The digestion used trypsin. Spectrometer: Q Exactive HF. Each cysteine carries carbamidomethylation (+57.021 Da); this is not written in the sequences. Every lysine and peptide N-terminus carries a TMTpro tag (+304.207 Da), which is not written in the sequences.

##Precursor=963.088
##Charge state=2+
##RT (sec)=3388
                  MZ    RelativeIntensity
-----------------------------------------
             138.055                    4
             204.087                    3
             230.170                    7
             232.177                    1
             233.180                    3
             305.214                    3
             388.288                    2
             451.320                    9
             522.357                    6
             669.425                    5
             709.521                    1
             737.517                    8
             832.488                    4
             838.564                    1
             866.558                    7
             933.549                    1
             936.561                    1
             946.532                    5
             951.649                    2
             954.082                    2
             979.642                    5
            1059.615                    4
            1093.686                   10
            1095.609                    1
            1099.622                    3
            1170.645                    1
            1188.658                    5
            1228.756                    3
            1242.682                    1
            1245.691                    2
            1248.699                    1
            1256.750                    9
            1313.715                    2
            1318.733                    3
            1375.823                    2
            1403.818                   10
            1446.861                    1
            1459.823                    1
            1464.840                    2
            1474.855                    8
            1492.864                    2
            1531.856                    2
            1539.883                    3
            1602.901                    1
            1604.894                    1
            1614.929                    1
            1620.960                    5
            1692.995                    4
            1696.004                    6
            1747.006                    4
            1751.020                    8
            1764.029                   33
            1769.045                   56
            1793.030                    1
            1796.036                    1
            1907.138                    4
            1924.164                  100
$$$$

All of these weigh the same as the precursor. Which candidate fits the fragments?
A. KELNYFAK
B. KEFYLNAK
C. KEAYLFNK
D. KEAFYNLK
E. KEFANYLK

Best fit: A
Tally of matched b and y ions: 14 for A, 8 for B, 6 for C, 6 for D and 6 for E.

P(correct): 0.99
Peak identities: cleaved tag = 305.21, y1+ = 451.32, y2+ = 522.36, y3+ = 669.43, a1+ = 709.52, b1+ = 737.52, y4+ = 832.49, a2+ = 838.56, b2+ = 866.56, y5+ = 946.53, a3+ = 951.65, precursor-H2O++ = 954.08, b3+ = 979.64, y6+ = 1059.62, b4+ = 1093.69, y7-H2O+ = 1170.65, y7+ = 1188.66, a5+ = 1228.76, b5+ = 1256.75, a6+ = 1375.82, b6+ = 1403.82, a7+ = 1446.86, b7+ = 1474.86